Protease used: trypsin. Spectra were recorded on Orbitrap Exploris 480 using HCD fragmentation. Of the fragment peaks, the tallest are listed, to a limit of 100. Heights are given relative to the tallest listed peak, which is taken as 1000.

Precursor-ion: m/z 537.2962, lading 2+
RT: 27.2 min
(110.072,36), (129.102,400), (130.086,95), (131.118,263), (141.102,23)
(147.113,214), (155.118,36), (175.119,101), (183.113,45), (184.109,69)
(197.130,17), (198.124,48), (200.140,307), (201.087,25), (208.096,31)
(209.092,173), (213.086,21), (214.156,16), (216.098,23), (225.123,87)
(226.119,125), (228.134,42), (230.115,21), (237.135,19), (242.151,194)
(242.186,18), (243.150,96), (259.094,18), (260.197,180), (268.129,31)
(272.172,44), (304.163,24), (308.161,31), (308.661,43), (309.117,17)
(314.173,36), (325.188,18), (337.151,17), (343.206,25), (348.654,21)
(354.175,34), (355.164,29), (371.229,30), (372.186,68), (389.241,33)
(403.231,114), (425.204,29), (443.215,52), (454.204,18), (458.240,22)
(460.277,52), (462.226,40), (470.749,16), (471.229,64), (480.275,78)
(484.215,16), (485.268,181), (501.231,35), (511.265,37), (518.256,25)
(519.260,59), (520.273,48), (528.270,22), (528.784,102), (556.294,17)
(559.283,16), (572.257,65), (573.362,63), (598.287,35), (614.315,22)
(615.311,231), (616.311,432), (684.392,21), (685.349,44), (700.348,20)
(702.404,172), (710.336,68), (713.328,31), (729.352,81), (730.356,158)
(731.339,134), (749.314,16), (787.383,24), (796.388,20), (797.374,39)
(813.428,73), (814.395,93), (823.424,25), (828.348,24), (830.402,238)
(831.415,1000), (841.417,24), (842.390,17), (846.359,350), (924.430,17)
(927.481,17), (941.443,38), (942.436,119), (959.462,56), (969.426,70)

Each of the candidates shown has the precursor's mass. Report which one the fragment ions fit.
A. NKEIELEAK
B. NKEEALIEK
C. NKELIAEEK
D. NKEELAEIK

D (NKEELAEIK). Ion matches (b and y): 9 for A, 11 for B, 7 for C and 13 for D.

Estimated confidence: 99%
Peak assignments: 129.10 y1-H2O | 147.11 y1 | 260.20 y2 | 702.40 y6 | 226.12 b2-NH3 | 528.78 precursor-NH3++ | 130.09 y1-NH3 | 814.40 b7 | 480.28 y8++ | 372.19 b3 | 573.36 y5 | 460.28 y4 | 443.22 EELA internal | 685.35 b6 | 797.37 b7-NH3 | 314.17 ELA internal | 501.23 b4 | 354.18 b3-H2O | 389.24 y3 | 371.23 y3-H2O | 355.16 b3-NH3 | 614.32 b5 | 684.39 y6-H2O | 796.39 b7-H2O | 242.19 y2-H2O | 927.48 b8